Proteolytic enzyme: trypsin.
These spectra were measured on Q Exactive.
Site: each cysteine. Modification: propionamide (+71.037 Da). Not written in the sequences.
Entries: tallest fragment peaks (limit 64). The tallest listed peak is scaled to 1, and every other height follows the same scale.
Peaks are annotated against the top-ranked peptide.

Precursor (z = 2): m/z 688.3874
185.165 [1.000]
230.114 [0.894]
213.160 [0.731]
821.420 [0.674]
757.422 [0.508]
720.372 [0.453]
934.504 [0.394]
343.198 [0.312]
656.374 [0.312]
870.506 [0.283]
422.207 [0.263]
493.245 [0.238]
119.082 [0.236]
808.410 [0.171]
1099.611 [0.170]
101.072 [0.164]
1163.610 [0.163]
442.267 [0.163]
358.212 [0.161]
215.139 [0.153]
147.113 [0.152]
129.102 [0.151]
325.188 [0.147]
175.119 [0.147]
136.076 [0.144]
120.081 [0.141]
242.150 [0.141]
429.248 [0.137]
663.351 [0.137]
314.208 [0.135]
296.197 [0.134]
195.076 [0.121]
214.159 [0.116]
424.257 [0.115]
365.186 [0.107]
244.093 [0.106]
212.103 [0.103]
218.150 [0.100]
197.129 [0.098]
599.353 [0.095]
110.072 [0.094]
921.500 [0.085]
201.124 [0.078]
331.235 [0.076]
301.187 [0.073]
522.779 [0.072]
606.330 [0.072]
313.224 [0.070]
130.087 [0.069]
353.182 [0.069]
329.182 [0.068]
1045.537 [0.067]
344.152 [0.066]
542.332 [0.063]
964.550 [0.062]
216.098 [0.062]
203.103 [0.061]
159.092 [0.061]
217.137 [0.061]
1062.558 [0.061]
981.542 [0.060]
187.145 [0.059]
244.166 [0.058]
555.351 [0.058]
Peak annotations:
- 147.11: y1
- 218.15: y2
- 365.19: y3
- 422.21: y4
- 493.25: y5
- 606.33: y6
- 663.35: y7
- 720.37: y8
- 821.42: y9
- 934.50: y10
- 1062.56: y11
- 1163.61: y12
- 213.16: b2
- 314.21: b3
- 442.27: b4
- 555.35: b5
- 129.10: y1-H2O
- 130.09: y1-NH3
- 201.12: y2-NH3
- 301.19: y3-CH4SO
- 429.25: y5-CH4SO
- 542.33: y6-CH4SO
- 599.35: y7-CH4SO
- 656.37: y8-CH4SO
- 757.42: y9-CH4SO
- 870.51: y10-CH4SO
- 1045.54: y11-NH3
- 522.78: y11-H2O^2
- 1099.61: y12-CH4SO
- 296.20: b3-H2O
- 424.26: b4-H2O
- 185.17: a2
- 187.15: int. IT-CO
- 197.13: int. IT-H2O
- 212.10: int. TQ-H2O
- 215.14: int. IT
- 216.10: int. TGG
- 230.11: int. TQ
- 242.15: int. QL
- 325.19: int. ITQ-H2O
- 329.18: int. LTGG
- 343.20: int. ITQ
- 101.07: imm(Q)
Best candidate: VITQLTGGLAGM[Oxidation]AK [0.99]
Mods: oxidation on M12; Molecular formula: C59H106N16O19S; Precursor mass error: +4.5 ppm; Explained intensity: 81%; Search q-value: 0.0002; Measured neutral mass: 1374.760 Da